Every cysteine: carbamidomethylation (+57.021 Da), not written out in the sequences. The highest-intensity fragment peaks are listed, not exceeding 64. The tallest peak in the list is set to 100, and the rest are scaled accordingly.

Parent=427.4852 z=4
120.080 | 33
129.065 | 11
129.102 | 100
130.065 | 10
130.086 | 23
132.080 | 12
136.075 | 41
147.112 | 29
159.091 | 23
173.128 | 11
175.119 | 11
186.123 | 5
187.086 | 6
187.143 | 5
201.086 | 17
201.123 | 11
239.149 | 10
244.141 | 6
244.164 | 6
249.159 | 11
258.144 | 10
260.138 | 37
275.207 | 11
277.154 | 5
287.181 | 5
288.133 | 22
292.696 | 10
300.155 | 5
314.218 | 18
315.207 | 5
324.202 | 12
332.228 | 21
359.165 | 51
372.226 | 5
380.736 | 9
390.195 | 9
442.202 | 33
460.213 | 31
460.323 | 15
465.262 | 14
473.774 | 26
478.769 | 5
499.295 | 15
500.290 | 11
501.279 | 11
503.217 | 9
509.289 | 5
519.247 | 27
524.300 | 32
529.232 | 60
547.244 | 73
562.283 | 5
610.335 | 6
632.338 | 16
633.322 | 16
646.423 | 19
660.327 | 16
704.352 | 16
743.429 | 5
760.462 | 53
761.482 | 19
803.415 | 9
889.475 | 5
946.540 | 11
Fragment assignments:
y1 147.11
y2 275.21
y3 332.23
y4 460.32
y6 646.42
y7 760.46
y7²⁺ 380.74
y8 946.54
y8²⁺ 473.77
y9²⁺ 524.30
b2 244.14
b3 359.17
b4 460.21
b5 547.24
b6 660.33
y1-H2O 129.10
y1-NH3 130.09
y3-H2O 314.22
y7-NH3 743.43
y7-NH3²⁺ 372.23
y8-NH3²⁺ 465.26
b4-H2O 442.20
b5-H2O 529.23
a5 519.25
a6 632.34
internal-SL-CO 173.13
internal-KG 186.12
internal-SL 201.12
internal-TW-CO 260.14
internal-TW 288.13
imm(W) 159.09
Candidates:
#1 RSDTSLTWNSVKGKK (99%)
Modified residues: none; Theoretical neutral mass: 1705.9111 Da; Precursor mass error: +0.3 ppm; Share of listed intensity explained: 69%; From protein: Lactotransferrin (LTF, P02788); Organism: Homo sapiens; Neutral mass: 1705.912 Da; Order taken from the database: R1-S2, S10-V11

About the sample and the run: Biological source: Homo sapiens. The sample: material: urine; method: MStern blot, Q Exactive, 75 min gradient, DDA. Protease: trypsin. Spectra were acquired by HCD fragmentation.